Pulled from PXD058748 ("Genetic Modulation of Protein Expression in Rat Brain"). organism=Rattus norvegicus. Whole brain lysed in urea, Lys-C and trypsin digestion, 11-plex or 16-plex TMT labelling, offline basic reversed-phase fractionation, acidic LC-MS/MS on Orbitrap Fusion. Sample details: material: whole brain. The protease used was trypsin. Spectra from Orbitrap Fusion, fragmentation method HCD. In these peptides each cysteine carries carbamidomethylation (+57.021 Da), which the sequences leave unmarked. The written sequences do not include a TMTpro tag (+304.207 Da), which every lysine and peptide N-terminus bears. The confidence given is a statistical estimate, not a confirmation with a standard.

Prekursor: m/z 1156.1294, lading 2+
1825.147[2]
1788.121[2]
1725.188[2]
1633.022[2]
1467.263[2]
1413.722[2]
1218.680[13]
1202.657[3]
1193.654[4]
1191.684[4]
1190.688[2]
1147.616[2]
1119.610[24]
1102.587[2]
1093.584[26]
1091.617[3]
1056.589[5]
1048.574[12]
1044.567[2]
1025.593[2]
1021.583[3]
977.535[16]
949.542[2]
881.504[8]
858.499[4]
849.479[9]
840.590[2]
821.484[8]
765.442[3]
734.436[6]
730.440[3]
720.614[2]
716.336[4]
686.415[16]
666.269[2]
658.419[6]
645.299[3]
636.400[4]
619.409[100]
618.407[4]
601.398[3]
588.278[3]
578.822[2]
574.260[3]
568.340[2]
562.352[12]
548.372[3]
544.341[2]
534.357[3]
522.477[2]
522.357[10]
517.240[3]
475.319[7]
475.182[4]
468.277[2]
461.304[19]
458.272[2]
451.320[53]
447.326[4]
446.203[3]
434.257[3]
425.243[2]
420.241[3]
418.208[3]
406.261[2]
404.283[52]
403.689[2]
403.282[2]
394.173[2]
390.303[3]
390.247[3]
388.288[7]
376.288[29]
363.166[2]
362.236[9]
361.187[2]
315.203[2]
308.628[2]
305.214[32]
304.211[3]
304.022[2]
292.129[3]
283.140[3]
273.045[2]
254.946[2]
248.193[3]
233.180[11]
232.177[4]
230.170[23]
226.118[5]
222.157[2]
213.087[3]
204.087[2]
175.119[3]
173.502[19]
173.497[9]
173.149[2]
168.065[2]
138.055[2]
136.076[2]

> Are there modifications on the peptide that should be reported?
Negative.

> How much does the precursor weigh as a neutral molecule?
The m/z less the proton mass (1.00728), all multiplied by 2, is 2310.244 Da.

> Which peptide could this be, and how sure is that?
VGPQYQAAVPDFDPAK
Match probability: 0.99

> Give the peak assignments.
136.076  imm(Y)
213.087  internal PD
226.118  internal PQ
283.140  internal GPQ
292.129  internal QY
305.214  whole tag
363.166  internal YQA
376.288  a1
404.283  b1
446.203  internal GPQY
451.320  y1
461.304  b2
475.182  internal PDFD
517.240  internal PQYQ
522.357  y2
588.278  internal PQYQA
601.398  y3-H2O
619.409  y3
658.419  a4
686.415  b4
734.436  y4
821.484  a5
849.479  b5
881.504  y5
949.542  a6
977.535  b6
1048.574  b7
1091.617  a8
1093.584  y7
1102.587  b8-NH3
1119.610  b8
1147.616  precursor-NH3(2+)
1190.688  a9
1218.680  b9
1413.722  b11-NH3

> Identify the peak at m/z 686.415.
m/z 686.415 is b4: the first 4 residues (VGPQ), charge 1+.

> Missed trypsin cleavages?
It has none.

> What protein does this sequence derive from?
REST corepressor 1 (Predicted), isoform CRA_b (Rcor1_predicted, A6KBP7), residues 3 to 18 (not unique: other genes encoding it, 1).